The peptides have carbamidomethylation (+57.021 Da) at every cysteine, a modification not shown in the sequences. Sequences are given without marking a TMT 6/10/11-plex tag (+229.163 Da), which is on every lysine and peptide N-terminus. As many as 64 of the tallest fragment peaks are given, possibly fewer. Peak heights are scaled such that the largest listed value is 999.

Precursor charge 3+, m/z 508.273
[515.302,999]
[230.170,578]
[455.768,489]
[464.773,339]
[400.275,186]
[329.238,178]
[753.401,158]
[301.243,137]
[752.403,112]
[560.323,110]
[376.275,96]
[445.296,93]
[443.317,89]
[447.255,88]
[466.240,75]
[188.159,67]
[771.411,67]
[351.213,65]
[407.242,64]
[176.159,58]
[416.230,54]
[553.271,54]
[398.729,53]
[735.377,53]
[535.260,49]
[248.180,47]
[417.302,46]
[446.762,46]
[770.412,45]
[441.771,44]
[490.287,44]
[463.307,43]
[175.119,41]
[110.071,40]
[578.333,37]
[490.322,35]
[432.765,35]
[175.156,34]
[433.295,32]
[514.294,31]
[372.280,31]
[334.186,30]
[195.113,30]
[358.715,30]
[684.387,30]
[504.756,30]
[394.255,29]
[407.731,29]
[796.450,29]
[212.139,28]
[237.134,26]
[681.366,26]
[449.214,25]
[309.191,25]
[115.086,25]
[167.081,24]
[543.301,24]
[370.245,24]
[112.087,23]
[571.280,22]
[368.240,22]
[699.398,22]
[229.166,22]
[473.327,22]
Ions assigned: 376.275: y1 +K, 504.756: y6^2, 329.238: b1 +V, 400.275: b2 +A, 515.302: b3 +D, 445.296: y2-H3PO4, 560.323: y3-H3PO4, 358.715: y4-H3PO4^2, 407.242: y5-H3PO4^2, 455.768: y6-H3PO4^2, 301.243: a1, 372.280: a2, 195.113: internal-PP, 351.213: internal-PPR, 466.240: internal-DPPR, 112.087: R-NH3 immonium, 230.170: tag ion
Candidate: VADPPRDS[Phospho]K
Posterior probability: 99%
Modified residues: phosphorylation on S8; Formula: C57[13C]8H110N15[15N]2O22P; Calculated mass: 1521.7958 Da; Intensity explained: 58%; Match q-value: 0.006; Species: Homo sapiens; Neutral mass: 1521.797 Da; Residues whose order the peaks leave open: P4-S8

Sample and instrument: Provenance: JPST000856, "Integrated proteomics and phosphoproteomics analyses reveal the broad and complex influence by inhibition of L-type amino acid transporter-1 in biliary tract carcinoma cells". This sample is of Homo sapiens origin. Conditions of this sample: strain: KKU-213; material: biliary tract cancer cells; extract: IMAC phosphopeptide enrichment. Proteins were subjected to digestion with trypsin. The mass spectrometer was Q Exactive.